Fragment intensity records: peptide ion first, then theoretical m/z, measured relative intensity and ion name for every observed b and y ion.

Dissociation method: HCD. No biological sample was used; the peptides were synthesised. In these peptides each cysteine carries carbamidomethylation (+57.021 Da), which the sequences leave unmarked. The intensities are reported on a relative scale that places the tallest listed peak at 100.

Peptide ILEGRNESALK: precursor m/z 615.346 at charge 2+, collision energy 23
147.113|53 (y1)
227.175|10 (b2)
260.197|20 (y2)
418.266|20 (y4)
437.741|33 (y8++)
485.751|10 (b9++)
502.262|8 (y9++)
542.293|8 (b10++)
558.804|24 (y10++)
812.426|26 (b7)
874.474|7 (y8)
970.495|70 (b9)
1003.517|19 (y9)
1083.579|100 (b10)

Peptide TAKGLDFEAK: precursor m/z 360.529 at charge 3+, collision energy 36
147.113|78 (y1)
173.092|15 (b2)
218.150|100 (y2)
247.634|1 (y4++)
301.187|4 (b3)
347.193|21 (y3)
358.208|14 (b4)
454.248|1 (y8++)
471.293|6 (b5)
494.261|26 (y4)
586.320|10 (b6)
609.288|12 (y5)
722.372|2 (y6)
733.388|1 (b7)
779.393|19 (y7)

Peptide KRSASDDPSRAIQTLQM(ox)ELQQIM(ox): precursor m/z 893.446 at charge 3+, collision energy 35
166.053|100 (y1)
279.137|56 (y2)
285.203|4 (b2)
407.196|8 (y3)
535.254|3 (y4)
550.776|3 (b10++)
586.294|7 (b11++)
642.836|8 (b12++)
645.331|27 (b6)
706.866|16 (b13++)
757.390|9 (b14++)
760.358|77 (b7)
813.932|22 (b15++)
877.961|28 (b16++)
951.479|5 (b17++)
1016.000|17 (b18++)
1017.503|6 (y17++)
1072.542|8 (b19++)
1200.600|3 (b21++)

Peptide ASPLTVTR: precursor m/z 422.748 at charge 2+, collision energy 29
159.076|12 (b2)
175.119|5 (y1)
256.129|1 (b3)
276.167|4 (y2)
295.187|1 (y5++)
343.713|71 (y6++)
369.213|1 (b4)
375.235|11 (y3)
387.229|3 (y7++)
476.283|100 (y4)
589.367|51 (y5)
686.420|45 (y6)
773.452|1 (y7)

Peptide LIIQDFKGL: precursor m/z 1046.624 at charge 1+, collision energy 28
227.175|53 (b2)
317.218|73 (y3)
340.259|43 (b3)
464.287|70 (y4)
468.318|33 (b4)
579.314|69 (y5)
583.345|97 (b5)
707.372|51 (y6)
730.413|67 (b6)
820.456|73 (y7)
858.508|58 (b7)
915.530|100 (b8)
933.540|24 (y8)

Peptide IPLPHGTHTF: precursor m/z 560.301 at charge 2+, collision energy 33
166.086|89 (y1)
211.144|73 (b2)
267.134|23 (y2)
324.228|8 (b3)
350.164|8 (y6++)
398.690|53 (y7++)
455.233|17 (y8++)
503.759|22 (y9++)
562.262|23 (y5)
699.321|16 (y6)
796.374|100 (y7)
909.458|11 (y8)
1006.510|16 (y9)

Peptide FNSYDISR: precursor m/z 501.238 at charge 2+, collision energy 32
175.119|27 (y1)
262.119|39 (b2)
262.151|18 (y2)
327.166|1 (y5++)
349.151|7 (b3)
370.682|1 (y6++)
375.235|42 (y3)
490.262|64 (y4)
627.241|1 (b5)
653.325|31 (y5)
740.357|100 (y6)
854.400|32 (y7)

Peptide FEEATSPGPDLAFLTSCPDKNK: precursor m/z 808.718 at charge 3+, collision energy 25
147.113|1 (y1)
261.156|2 (y2)
277.118|47 (b2)
389.251|3 (y3)
406.161|21 (b3)
424.700|1 (y7++)
477.198|12 (b4)
531.766|1 (y9++)
578.246|5 (b5)
601.330|4 (y5)
605.300|1 (y10++)
640.819|2 (y11++)
665.278|5 (b6)
697.361|1 (y12++)
761.361|2 (y6)
803.401|10 (y14++)
831.911|8 (y15++)
848.393|3 (y7)
880.438|100 (y16++)
923.954|35 (y17++)
949.441|4 (y8)
974.478|22 (y18++)
1009.996|16 (y19++)
1062.525|2 (y9)
1074.518|18 (y20++)
1139.039|1 (y21++)
1209.593|3 (y10)
1215.553|1 (b12)
1280.630|2 (y11)
1393.714|1 (y12)
1605.794|1 (y14)
1759.868|1 (y16)

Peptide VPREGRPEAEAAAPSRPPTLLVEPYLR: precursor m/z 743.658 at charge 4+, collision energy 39
175.119|87 (y1)
197.128|7 (b2)
274.663|2 (y4++)
288.203|6 (y2)
348.201|30 (b6++)
353.230|7 (b3)
396.727|2 (b7++)
451.266|3 (y3)
461.249|28 (b8++)
482.272|8 (b4)
496.767|4 (b9++)
548.319|100 (y4)
558.961|22 (b16+++)
561.289|24 (b10++)
596.807|8 (b11++)
632.326|24 (b12++)
649.379|20 (y11++)
657.345|6 (b19+++)
667.844|48 (b13++)
677.362|15 (y5)
695.040|12 (b20+++)
716.371|3 (b14++)
727.395|3 (y20+++)
732.734|13 (b21+++)
759.887|9 (b15++)
765.757|16 (b22+++)
776.430|25 (y6)
808.771|41 (b23+++)
819.472|28 (y14++)
841.122|8 (b24+++)
854.991|12 (y15++)
873.801|6 (y24+++)
889.514|17 (y7)
890.509|26 (y16++)
895.477|6 (b25+++)
926.028|13 (y17++)
990.549|9 (y18++)
1002.598|10 (y8)
1026.068|7 (y19++)
1090.589|10 (y20++)
1103.646|7 (y9)
1139.115|8 (y21++)
1200.699|11 (y10)
1212.653|3 (b23++)
1297.751|26 (y11)

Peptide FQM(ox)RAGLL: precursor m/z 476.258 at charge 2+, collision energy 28
132.102|44 (y1)
245.186|15 (y2)
276.134|34 (b2)
302.207|18 (y3)
354.168|11 (b6++)
402.723|18 (y7++)
410.710|16 (b7++)
423.170|8 (b3)
529.346|17 (y5)
579.271|10 (b4)
650.308|5 (b5)
676.381|100 (y6)
707.329|42 (b6)
804.440|31 (y7)
820.413|46 (b7)

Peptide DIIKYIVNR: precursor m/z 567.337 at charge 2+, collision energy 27
175.119|4 (y1)
229.118|38 (b2)
289.162|4 (y2)
342.202|13 (b3)
388.230|12 (y3)
396.740|28 (y6++)
453.282|46 (y7++)
470.297|4 (b4)
501.314|27 (y4)
509.824|12 (y8++)
633.361|9 (b5)
664.378|100 (y5)
746.445|4 (b6)
792.473|65 (y6)
845.513|2 (b7)
905.557|24 (y7)
959.556|1 (b8)

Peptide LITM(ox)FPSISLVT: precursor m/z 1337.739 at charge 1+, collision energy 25
475.258|4 (b4)
622.327|31 (b5)
716.419|93 (y7)
719.380|8 (b6)
806.412|17 (b7)
863.487|26 (y8)
919.496|86 (b8)
1006.528|27 (b9)
1010.523|8 (y9)
1111.570|12 (y10)
1119.612|41 (b10)
1218.680|100 (b11)
1224.654|1 (y11)

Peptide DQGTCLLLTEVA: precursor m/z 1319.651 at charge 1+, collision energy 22
675.277|10 (b6)
788.361|43 (b7)
901.445|60 (b8)
1002.492|40 (b9)
1131.535|56 (b10)
1230.604|100 (b11)